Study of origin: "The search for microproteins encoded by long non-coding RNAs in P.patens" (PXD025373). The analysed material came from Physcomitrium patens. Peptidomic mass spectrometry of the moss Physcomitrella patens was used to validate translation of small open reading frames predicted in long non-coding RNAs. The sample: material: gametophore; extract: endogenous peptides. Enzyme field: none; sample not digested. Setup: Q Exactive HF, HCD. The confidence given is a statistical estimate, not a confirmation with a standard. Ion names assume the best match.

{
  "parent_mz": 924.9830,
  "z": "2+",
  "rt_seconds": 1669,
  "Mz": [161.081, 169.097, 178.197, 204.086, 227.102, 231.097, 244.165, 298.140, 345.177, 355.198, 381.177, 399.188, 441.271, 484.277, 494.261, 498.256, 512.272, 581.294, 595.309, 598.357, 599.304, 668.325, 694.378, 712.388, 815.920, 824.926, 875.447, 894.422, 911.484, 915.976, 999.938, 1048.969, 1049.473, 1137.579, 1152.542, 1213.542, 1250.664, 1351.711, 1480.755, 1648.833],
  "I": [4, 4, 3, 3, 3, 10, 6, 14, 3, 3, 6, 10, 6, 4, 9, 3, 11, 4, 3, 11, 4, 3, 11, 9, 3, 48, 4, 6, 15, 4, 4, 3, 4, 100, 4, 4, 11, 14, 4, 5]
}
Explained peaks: 244.17 y2 +PK, 598.36 y5 +PEK, 911.48 y8 +PSE, 1137.58 y10 +PE, 1250.66 y11 +L, 1351.71 y12 +T, 1480.76 y13 +E, 1648.83 y15 +PA, 824.93 y15++, 875.45 y16++ +T, 498.26 b5, 599.30 b6 +T, 712.39 b7 +L, 484.28 y4-NH3, 815.92 y15-H2O++, 581.29 b6-H2O, 694.38 b7-H2O, 915.98 prec-H2O++, 169.10 internal-PA, 227.10 internal-PE, 231.10 internal-ET, 298.14 internal-PAE, 355.20 internal-PEK, 399.19 internal-TPAE, 512.27 internal-PAETL, 668.33 internal-PSEPEK
ID: VTPAETLPEPSEPEKPK (0.99)
PTMs: none; Formula: C82H133N19O29; Calculated mass: 1847.9517 Da; Mass error: -0.1 ppm; Matched intensity: 83%; Species: Physcomitrium patens; Observed mass: 1847.951 Da